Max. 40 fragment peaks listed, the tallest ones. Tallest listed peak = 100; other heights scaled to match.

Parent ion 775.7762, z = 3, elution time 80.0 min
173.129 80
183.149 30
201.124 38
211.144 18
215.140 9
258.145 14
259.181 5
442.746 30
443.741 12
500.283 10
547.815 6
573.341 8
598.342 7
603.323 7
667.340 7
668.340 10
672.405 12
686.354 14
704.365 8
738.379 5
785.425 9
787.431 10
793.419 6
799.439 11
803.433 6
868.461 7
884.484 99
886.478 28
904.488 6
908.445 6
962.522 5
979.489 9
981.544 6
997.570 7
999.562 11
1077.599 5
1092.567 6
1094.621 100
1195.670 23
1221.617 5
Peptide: TVGMTTLVTLLTPLPDVNQLAK (0.99)
PTMs: none
Formula: C104H181N25O32S
Theoretical neutral mass: 2324.3025 Da
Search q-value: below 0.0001
Measured neutral mass: 2324.307 Da
Fragment matches: y5+ = 573.341, y6+ = 672.405, y7+ = 787.431, y8+ = 884.484, y8++ = 442.746, y9+ = 997.570, y10+ = 1094.621, y10++ = 547.815, y11+ = 1195.670, y11++ = 598.342, b2+ = 201.124, b3+ = 258.145, b7+ = 704.365, b8+ = 803.433, b9+ = 904.488, y10-NH3+ = 1077.599, b7-H2O+ = 686.354, b8-H2O+ = 785.425, b9-H2O+ = 886.478, b10-H2O+ = 999.562, a2+ = 173.129, internal PL-CO = 183.149, internal PL = 211.144, internal TL = 215.140, internal PDVNQL = 667.340

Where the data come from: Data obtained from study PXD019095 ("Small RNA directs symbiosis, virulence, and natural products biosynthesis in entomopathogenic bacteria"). The sample comes from Photorhabdus laumondii. Cleavage enzyme: trypsin. Instrument | Q Exactive.